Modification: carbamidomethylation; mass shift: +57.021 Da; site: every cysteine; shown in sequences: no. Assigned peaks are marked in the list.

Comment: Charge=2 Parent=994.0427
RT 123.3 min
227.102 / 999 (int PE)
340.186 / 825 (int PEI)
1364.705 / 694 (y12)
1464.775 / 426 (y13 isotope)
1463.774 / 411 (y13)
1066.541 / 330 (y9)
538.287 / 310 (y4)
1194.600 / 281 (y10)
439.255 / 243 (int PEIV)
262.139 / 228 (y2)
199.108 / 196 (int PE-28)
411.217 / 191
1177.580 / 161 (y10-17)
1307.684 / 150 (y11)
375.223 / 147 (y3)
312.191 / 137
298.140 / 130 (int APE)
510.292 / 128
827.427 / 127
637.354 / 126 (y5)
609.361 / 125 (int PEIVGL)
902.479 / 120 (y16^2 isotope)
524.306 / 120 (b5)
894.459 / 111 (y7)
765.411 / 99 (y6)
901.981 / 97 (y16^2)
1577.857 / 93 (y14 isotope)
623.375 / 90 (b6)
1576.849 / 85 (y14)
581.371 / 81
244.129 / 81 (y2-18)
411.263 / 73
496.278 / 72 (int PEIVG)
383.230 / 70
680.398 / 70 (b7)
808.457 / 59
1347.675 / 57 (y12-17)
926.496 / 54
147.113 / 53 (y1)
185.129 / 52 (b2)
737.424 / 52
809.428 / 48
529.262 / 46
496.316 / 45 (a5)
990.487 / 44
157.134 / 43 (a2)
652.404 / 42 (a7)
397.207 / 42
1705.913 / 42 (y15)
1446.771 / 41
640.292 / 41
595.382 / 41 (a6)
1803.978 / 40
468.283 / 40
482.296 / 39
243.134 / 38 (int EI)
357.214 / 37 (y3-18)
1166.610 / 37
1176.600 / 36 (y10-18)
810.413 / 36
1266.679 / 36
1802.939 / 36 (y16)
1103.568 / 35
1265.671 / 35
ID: IAPEIVGLQATEQVYIDK (99%)
Mods: none
Calculated mass: 1986.0674 Da
Precursor error: +1.8 ppm
From protein: Enolase (eno, Q6MPQ2)
Location: 75-92
Taxon: Bdellovibrio bacteriovorus
Stretches of unproven order: I1-A2, A10-T11

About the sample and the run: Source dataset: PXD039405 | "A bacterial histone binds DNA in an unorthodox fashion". For digestion, trypsin was used. The spectra were recorded with HCD fragmentation.